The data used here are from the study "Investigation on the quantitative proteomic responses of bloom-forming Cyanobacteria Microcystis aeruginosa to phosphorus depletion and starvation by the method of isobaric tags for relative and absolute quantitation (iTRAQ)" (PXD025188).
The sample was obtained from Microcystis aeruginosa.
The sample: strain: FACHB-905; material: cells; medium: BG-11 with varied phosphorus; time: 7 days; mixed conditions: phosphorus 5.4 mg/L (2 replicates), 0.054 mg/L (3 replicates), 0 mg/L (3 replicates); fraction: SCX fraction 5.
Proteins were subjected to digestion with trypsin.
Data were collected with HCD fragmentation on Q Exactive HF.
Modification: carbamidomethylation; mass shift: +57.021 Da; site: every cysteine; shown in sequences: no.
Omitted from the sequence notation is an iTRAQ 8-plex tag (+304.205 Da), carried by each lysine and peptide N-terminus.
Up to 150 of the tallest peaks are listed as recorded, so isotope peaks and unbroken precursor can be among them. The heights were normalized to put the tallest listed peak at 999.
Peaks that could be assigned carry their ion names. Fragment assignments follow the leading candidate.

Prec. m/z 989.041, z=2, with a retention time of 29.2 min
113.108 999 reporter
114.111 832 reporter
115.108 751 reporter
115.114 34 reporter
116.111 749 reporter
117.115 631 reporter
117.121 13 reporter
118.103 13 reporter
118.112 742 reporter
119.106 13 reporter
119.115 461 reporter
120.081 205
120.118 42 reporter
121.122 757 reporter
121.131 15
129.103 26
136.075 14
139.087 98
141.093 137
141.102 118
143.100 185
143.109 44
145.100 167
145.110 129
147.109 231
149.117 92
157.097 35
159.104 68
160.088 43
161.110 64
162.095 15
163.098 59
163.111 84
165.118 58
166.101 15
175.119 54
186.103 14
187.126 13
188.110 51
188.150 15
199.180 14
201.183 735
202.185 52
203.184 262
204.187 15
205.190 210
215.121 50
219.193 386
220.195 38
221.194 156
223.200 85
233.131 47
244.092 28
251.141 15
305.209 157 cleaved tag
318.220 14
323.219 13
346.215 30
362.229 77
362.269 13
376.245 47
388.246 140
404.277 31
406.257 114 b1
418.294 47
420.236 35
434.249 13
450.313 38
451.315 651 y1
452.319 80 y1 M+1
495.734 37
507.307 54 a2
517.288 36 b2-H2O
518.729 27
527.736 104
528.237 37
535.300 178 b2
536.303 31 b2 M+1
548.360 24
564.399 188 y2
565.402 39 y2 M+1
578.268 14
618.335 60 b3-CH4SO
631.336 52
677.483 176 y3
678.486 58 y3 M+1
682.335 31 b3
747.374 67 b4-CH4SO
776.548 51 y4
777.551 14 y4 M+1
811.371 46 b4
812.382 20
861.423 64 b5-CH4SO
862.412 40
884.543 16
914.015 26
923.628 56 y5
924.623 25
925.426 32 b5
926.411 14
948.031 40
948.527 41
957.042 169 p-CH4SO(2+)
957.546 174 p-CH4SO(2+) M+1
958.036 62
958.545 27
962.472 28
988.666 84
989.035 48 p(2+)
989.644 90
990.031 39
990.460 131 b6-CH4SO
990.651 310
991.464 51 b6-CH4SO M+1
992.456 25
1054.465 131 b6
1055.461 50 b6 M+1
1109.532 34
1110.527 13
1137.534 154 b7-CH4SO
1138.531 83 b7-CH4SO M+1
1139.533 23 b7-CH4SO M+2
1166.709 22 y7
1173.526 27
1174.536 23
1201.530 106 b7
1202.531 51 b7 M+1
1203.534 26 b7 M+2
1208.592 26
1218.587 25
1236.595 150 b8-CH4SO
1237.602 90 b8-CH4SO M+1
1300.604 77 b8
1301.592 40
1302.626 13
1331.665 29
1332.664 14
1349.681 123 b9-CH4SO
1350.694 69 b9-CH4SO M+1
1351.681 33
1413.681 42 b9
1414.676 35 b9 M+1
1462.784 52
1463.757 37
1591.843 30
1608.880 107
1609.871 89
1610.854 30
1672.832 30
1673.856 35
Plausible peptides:
1. TEM(ox)ENEFVLIK (confident, 99%)
Formula: C74[13C]14H145N19[15N]2O27S
Calculated mass: 1976.0750 Da
Cleavages seen: 10 of 10
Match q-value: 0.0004
Residues whose order the peaks leave open: none